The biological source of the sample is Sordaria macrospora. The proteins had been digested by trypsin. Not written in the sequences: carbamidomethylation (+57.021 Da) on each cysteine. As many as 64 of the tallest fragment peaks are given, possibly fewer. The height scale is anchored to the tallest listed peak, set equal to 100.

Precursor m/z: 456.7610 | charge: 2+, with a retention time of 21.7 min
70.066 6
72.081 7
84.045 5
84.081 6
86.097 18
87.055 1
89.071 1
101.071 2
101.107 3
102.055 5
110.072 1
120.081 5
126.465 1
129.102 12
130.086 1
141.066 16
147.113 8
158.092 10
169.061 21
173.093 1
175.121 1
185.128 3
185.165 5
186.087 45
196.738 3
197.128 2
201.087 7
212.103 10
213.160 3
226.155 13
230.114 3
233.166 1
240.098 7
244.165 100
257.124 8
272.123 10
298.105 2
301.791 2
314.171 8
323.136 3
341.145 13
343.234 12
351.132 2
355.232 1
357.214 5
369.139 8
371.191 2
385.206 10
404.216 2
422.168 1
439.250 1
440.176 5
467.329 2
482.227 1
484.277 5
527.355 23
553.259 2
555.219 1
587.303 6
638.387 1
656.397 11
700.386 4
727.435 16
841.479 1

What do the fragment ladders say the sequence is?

The precursor's neutral mass is 911.507 Da, given m/z 456.7610 and charge 2+.

y series from the C-terminal end, starting value H2O + H+ (19.018):
y1 147.113: +128.095 = K
y2 244.165: +97.052 = P
y3 343.234: +99.069 = V
y5 527.355: +184.121 = tentatively A + L/I, order unknown
y6 656.397: +129.042 = E
y7 727.435: +71.038 = A
y8 841.479: +114.044 = N
Subtract the last y ion from the whole peptide (MH+): 71.04 = A

b-ion ladder, read starting at the N-terminus, from a single proton (1.007):
b2 186.087: +185.080 = tentatively A + N, or G + Q, order unknown
b3 257.124: +71.037 = A

Partial sequence: ANAE[184.121 Da]VPK.

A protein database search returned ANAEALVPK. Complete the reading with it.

184.121: AL, 184.121 by calculation
Total: 911.508 Da calculated, 911.507 Da from the precursor.

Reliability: 0.99
Fragment matches: Imm-P at 70.066, Imm-V at 72.081, Imm-E-H2O at 84.045, Imm-K-NH3 at 84.081, Imm-L/I at 86.097, Imm-N at 87.055, Imm-K at 101.107, Imm-E at 102.055, y1-H2O+ at 129.102, y1-NH3+ at 130.086, y1+ at 147.113, a2+ at 158.092, b2-NH3+ at 169.061, internal AE-CO at 173.093, internal AL at 185.128, internal LV-CO at 185.165, b2+ at 186.087, internal VP at 197.128, internal AE at 201.087, internal LV at 213.160, y2-H2O+ at 226.155, b3-NH3+ at 240.098, y2+ at 244.165, b3+ at 257.124, internal AEA at 272.123, internal EAL at 314.171, y3+ at 343.234, b4-NH3+ at 369.139, internal AEAL at 385.206, b5-NH3+ at 440.176, y5+ at 527.355, b6-NH3+ at 553.259, y6-H2O+ at 638.387, y6+ at 656.397, y7+ at 727.435, y8+ at 841.479